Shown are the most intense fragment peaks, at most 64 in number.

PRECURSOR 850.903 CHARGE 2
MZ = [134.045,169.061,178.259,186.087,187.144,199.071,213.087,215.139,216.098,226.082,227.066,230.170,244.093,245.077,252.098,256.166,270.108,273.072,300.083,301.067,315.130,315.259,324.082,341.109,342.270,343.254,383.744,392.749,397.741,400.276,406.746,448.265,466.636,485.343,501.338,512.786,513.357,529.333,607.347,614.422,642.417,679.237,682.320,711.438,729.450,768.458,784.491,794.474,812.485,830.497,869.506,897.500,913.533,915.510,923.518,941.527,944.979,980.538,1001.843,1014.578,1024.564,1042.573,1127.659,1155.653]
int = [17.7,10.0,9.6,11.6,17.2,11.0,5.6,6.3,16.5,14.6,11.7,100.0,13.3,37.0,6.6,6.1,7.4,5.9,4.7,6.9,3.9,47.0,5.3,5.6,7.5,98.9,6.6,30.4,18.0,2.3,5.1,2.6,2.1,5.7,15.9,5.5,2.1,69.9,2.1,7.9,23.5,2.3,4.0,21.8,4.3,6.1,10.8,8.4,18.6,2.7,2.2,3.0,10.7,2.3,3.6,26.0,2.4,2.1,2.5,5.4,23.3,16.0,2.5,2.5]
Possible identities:
  [TMT6plex]-IWLSTET[Phospho]LANED [more likely than not, 65%]
  [TMT6plex]-IWLST[Phospho]ETLANED [less likely, 25%]
  [TMT6plex]-IWLS[Phospho]TETLANED [less likely, 5%]
Too few site-determining ions to place the modification firmly.
Organism: Homo sapiens | Observed mass: 1699.791 Da
Labelled peaks, assuming the first:
- 134.05: y1
- 186.09: internal AN
- 216.10: internal NE-CO
- 226.08: internal NE-H2O
- 230.17: cleaved tag
- 244.09: internal NE
- 245.08: y2-H2O
- 315.13: internal ANE
- 315.26: a1
- 343.25: b1
- 501.34: a2
- 529.33: b2
- 614.42: a3
- 642.42: b3
- 711.44: b4-H2O
- 729.45: b4
- 812.49: b5-H2O
- 830.50: b5
- 941.53: b6-H2O
- 1042.57: b7-H3PO4
- 1155.65: b8-H3PO4

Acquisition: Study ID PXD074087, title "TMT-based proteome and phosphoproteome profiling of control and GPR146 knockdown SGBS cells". Material from Homo sapiens was analysed. The sample: strain: SGBS; material: preadipocyte cells; extract: TiO2-enriched phosphopeptides; multiplexed conditions: control and GPR146 knockdown, 3 replicates each. enzyme=trypsin. The fragmentation method was HCD, and the measurements were made on Orbitrap Fusion Lumos.